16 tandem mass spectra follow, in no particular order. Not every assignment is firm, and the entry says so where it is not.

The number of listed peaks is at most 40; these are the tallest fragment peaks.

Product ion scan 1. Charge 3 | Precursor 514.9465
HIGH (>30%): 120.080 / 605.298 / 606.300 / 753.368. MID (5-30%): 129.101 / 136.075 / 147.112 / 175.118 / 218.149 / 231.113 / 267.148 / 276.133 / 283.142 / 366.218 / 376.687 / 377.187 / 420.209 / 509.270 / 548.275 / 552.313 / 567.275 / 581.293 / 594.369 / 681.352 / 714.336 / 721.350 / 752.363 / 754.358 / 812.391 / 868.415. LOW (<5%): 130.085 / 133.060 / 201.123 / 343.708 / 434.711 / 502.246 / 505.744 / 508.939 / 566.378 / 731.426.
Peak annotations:
y1 175.118
y4 552.313
y5 681.352
y6 812.391
b5 594.369
b6 731.426
b6²⁺ 366.218
a5 566.378
precursor-H2O³⁺ 508.939
precursor-NH3³⁺ 509.270
immonium Y 136.075
Best candidate: QVRPIHMETYIR (confidence 90%)

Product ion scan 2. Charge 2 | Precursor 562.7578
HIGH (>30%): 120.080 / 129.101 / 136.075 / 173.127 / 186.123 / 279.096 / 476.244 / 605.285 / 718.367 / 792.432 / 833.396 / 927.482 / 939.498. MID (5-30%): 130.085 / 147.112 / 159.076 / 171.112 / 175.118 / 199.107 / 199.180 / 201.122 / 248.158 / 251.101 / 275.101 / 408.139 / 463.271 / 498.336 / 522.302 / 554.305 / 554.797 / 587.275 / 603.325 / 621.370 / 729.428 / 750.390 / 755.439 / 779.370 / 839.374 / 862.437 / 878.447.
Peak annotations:
y1 147.112
y7 839.374
y1-H2O 129.101
y1-NH3 130.085
a2 159.076
immonium F 120.080
Best candidate: ADVDDIDFSK (confidence 60%) or another sequence or form (confidence 40%)

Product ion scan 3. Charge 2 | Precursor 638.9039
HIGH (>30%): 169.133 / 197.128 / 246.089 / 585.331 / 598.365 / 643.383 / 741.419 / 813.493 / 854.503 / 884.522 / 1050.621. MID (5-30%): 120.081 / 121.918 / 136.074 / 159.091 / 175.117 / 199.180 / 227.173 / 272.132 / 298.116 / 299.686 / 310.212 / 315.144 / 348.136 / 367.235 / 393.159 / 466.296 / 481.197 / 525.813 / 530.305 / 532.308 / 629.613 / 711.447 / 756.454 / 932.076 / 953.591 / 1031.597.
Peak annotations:
y1 175.117
y5 585.331
y7 741.419
y8 854.503
y10 1050.621
y10²⁺ 525.813
b2 227.173
a2 199.180
int(IPV) 310.212
int(PVIGV) 466.296
Best candidate: IIPVIGVPLEAR (confidence 99%)

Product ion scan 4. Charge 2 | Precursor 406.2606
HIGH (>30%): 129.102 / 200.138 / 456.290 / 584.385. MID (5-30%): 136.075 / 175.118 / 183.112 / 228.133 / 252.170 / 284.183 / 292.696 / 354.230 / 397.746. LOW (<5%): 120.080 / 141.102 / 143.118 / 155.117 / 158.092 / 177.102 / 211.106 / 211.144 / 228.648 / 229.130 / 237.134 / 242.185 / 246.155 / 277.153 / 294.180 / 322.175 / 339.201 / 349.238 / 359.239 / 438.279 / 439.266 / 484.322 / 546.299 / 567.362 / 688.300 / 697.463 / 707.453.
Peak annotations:
y1 175.118
y2 246.155
y3 359.239
y4 456.290
y4²⁺ 228.648
y5 584.385
y5²⁺ 292.696
y6 697.463
y6²⁺ 349.238
b2 228.133
y1-NH3 158.092
y2-NH3 229.130
y4-H2O 438.279
y4-NH3 439.266
y5-NH3 567.362
y5-NH3²⁺ 284.183
b2-NH3 211.106
b3-NH3 339.201
a2 200.138
precursor-NH3²⁺ 397.746
int(PL) 211.144
int(LK) 242.185
Best candidate: NLKPLAR (confidence 99%)

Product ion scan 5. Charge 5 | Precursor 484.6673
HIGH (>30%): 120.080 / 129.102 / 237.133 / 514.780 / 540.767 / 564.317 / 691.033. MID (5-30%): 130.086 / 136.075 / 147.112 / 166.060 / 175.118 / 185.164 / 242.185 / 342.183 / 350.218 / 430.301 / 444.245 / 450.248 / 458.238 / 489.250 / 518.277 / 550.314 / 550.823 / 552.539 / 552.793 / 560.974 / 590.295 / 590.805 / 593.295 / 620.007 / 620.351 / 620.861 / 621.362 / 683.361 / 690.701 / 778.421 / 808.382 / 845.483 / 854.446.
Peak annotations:
y1 147.112
y6 808.382
y9²⁺ 540.767
y10²⁺ 590.295
y16³⁺ 620.007
y18³⁺ 690.701
b3 350.218
b9²⁺ 514.780
b10²⁺ 564.317
b11²⁺ 620.861
y1-H2O 129.102
y1-NH3 130.086
a2 185.164
immonium F 120.080
b11²⁺ 13C 621.362
y18³⁺ 13C 691.033
Best candidate: LVHPDVRPNVLVSGKEEFQQK (confidence 90%)

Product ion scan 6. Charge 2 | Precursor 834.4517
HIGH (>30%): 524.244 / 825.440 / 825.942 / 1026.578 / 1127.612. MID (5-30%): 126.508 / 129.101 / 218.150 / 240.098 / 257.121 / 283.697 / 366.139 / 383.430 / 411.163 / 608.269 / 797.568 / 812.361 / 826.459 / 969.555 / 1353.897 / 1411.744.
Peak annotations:
y2 218.150
y9 969.555
y10 1026.578
y11 1127.612
y14 1411.744
b2 257.121
y1-H2O 129.101
b2-NH3 240.098
b4-NH3 411.163
b5-NH3 524.244
precursor-H2O²⁺ 825.440
precursor-NH3²⁺ 825.942
Best candidate: QQGNITGPDIAELLAK (confidence 90%)

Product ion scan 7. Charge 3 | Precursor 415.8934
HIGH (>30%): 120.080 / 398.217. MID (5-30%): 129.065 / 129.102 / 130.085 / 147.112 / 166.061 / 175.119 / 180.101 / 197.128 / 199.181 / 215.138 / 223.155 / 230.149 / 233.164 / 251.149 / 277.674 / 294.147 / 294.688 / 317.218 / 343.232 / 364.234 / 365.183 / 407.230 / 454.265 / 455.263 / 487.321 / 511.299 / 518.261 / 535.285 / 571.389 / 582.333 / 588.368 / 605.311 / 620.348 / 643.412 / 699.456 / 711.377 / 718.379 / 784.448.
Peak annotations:
y1 147.112
y2 294.147
y3 407.230
y4 535.285
b3 398.217
b4 511.299
b5 582.333
b6 711.377
y1-H2O 129.102
y1-NH3 130.085
y2-CH4SO 230.149
y3-CH4SO 343.232
y4-NH3 518.261
y7-CH4SO 784.448
a2 233.164
int(IH-CO) 223.155
int(IH) 251.149
int(IHL) 364.234
immonium F 120.080
Best candidate: FIHLAEQIM(+15.99)K (confidence 99%)

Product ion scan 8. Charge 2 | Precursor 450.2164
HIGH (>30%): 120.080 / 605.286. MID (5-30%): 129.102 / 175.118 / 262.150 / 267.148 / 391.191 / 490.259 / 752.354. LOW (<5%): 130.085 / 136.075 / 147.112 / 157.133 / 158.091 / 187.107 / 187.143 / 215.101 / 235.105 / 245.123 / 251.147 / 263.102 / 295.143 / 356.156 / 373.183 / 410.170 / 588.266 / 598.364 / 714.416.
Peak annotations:
y1 175.118
y2 262.150
y3 391.191
y4 490.259
y5 605.286
y6 752.354
b2 295.143
b3 410.170
y1-NH3 158.091
y2-NH3 245.123
y3-H2O 373.183
a2 267.148
int(DV-CO) 187.107
int(DV) 215.101
int(FD-CO) 235.105
int(FD) 263.102
immonium F 120.080
Best candidate: FFDVESR (confidence 99%)

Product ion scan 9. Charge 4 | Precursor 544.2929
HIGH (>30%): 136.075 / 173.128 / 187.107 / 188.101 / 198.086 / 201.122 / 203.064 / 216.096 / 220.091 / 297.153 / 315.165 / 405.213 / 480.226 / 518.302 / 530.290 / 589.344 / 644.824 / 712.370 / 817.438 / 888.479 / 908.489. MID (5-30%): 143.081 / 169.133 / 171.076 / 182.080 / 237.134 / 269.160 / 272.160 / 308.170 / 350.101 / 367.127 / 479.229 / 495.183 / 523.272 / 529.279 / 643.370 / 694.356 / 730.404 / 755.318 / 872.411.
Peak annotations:
y4 523.272
y11²⁺ 644.824
y12²⁺ 694.356
y14³⁺ 529.279
b2 237.134
b3 308.170
b5 518.302
b6 589.344
b16-H2O²⁺ 817.438
Best candidate: HVAPLAPTVAQQSHLTPNHR (confidence 90%)

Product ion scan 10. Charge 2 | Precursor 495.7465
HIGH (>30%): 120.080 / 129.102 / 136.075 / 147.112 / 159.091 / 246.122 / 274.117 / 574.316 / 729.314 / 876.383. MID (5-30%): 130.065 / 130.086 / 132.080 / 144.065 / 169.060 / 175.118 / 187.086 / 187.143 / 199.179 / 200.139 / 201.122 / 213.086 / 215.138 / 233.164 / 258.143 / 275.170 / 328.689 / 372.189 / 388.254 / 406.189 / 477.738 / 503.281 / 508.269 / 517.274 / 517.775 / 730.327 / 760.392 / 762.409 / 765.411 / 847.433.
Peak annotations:
y1 147.112
y2 275.170
y3 388.254
y4 503.281
y5 574.316
y6 760.392
y7 847.433
b1 144.065
y1-H2O 129.102
y1-NH3 130.086
y2-NH3 258.143
y6-NH3²⁺ 372.189
b2-H2O 213.086
immonium W 159.091
Best candidate: (+42.01)-TSWADIQK (confidence 99%)

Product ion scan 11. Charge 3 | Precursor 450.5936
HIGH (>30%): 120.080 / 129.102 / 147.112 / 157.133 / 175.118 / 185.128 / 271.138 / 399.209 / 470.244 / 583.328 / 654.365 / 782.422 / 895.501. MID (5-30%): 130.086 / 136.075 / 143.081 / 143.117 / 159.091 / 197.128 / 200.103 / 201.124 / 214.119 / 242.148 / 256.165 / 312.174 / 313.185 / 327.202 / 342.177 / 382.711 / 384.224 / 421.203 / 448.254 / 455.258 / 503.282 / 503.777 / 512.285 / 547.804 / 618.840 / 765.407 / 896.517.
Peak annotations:
y1 175.118
y2 312.174
y3 399.209
y4 470.244
y5 583.328
y6 654.365
y7 782.422
y8 895.501
y8²⁺ 448.254
y9²⁺ 512.285
y10²⁺ 547.804
y12²⁺ 618.840
b2 185.128
b3 256.165
b4 327.202
b5 455.258
y7-H2O²⁺ 382.711
y9-H2O²⁺ 503.282
y9-NH3²⁺ 503.777
a2 157.133
int(AA) 143.081
int(AQ) 200.103
int(AAA) 214.119
int(QL) 242.148
int(AAQ) 271.138
int(AQL) 313.185
int(AAAQ) 342.177
int(AAQL) 384.224
Best candidate: LAAAQLQALASHR (confidence 99%)

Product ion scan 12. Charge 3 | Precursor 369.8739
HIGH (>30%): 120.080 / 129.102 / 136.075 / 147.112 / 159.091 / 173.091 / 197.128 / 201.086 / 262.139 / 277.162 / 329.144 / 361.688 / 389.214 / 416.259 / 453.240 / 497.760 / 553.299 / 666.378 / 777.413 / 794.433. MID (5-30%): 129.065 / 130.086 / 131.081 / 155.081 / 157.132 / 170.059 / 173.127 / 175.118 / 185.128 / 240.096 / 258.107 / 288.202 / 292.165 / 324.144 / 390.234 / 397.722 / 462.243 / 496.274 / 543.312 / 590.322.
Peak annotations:
y1 147.112
y2 262.139
y3 390.234
y4 553.299
y5 666.378
y6 794.433
y6²⁺ 397.722
y7²⁺ 462.243
y8²⁺ 497.760
b2 185.128
y1-H2O 129.102
y1-NH3 130.086
y6-NH3 777.413
y6-NH3²⁺ 389.214
y7-H2O²⁺ 453.240
a2 157.132
int(AE-CO) 173.091
int(AE) 201.086
int(EQ-H2O) 240.096
int(EQ) 258.107
int(YK) 292.165
int(AEQ) 329.144
immonium Y 136.075
Best candidate: IAEQIYKDK (confidence 99%)

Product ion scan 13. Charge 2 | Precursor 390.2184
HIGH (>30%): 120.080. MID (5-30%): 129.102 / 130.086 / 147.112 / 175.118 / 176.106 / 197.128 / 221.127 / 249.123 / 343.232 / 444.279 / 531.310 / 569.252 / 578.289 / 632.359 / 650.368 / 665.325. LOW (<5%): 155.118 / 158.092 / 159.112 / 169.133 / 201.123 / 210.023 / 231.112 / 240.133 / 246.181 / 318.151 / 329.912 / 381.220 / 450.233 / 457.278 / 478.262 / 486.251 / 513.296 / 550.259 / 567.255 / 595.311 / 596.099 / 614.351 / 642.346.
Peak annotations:
y1 147.112
y2 246.181
y3 343.232
y4 444.279
y5 531.310
y6 632.359
b2 249.123
y1-H2O 129.102
y1-NH3 130.086
y5-H2O 513.296
y6-H2O 614.351
b2-H2O 231.112
a2 221.127
int(PV-CO) 169.133
int(PV) 197.128
immonium F 120.080
Best candidate: FTSTPVK (confidence 99%)

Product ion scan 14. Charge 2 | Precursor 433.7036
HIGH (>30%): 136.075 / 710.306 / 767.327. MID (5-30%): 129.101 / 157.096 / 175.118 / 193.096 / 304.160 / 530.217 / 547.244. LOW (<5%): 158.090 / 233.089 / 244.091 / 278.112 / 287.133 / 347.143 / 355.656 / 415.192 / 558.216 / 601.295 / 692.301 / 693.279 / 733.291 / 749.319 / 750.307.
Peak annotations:
y1 175.118
y2 304.160
y4 547.244
y5 710.306
y5²⁺ 355.656
y6 767.327
b2 157.096
y1-NH3 158.090
y2-NH3 287.133
y3-H2O 415.192
y4-NH3 530.217
y5-H2O 692.301
y5-NH3 693.279
y5-NH3²⁺ 347.143
y6-H2O 749.319
y6-NH3 750.307
a2 129.101
int(NE) 244.091
int(YN) 278.112
immonium Y 136.075
Best candidate: VGYNEER (confidence 99%)

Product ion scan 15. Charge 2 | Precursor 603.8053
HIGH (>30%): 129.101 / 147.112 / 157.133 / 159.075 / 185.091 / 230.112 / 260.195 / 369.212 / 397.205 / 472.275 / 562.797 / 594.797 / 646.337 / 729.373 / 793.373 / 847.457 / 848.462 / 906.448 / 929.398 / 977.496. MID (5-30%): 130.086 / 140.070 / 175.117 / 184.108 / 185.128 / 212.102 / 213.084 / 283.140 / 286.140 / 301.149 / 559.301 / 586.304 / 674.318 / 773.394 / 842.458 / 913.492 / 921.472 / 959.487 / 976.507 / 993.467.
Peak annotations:
y1 147.112
y2 260.195
y4 472.275
y5 559.301
y6 646.337
y7 793.373
y8 906.448
y9 977.496
b2 230.112
b3 301.149
y1-H2O 129.101
y1-NH3 130.086
y7-CH4SO 729.373
y8-CH4SO 842.458
y9-CH4SO 913.492
y9-H2O 959.487
b2-H2O 212.102
b2-NH3 213.084
b3-H2O 283.140
b4-NH3 397.205
b9-H2O 929.398
precursor-H2O²⁺ 594.797
int(AI-CO) 157.133
int(SP) 185.091
int(AI) 185.128
Best candidate: QTAIM(+15.99)SSPDLK (confidence 99%)

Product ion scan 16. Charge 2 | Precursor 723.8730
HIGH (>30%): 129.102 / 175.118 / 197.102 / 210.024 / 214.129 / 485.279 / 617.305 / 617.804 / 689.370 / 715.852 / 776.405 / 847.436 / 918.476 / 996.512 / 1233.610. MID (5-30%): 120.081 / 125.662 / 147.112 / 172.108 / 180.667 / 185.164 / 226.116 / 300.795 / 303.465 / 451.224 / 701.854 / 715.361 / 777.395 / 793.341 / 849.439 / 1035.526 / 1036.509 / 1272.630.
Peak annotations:
y1 175.118
y3 451.224
y7 849.439
y9 1035.526
y11 1233.610
y11²⁺ 617.305
b2 214.129
b10 996.512
b12 1272.630
b2-NH3 197.102
precursor-NH3²⁺ 715.361
immonium F 120.081
y11²⁺ 13C 617.804
Best candidate: GRPTGEGIVEFER (confidence 90%)

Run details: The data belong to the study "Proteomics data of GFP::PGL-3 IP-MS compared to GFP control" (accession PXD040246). This sample is of Caenorhabditis elegans origin. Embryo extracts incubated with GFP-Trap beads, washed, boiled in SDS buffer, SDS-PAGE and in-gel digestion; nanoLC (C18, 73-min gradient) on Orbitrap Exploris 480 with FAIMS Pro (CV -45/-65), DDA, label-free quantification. Sample details: material: embryos; treatment: heat stress (26 °C); extract: GFP-Trap immunoprecipitation. Digestion: trypsin. Instrument: Orbitrap Exploris 480, HCD.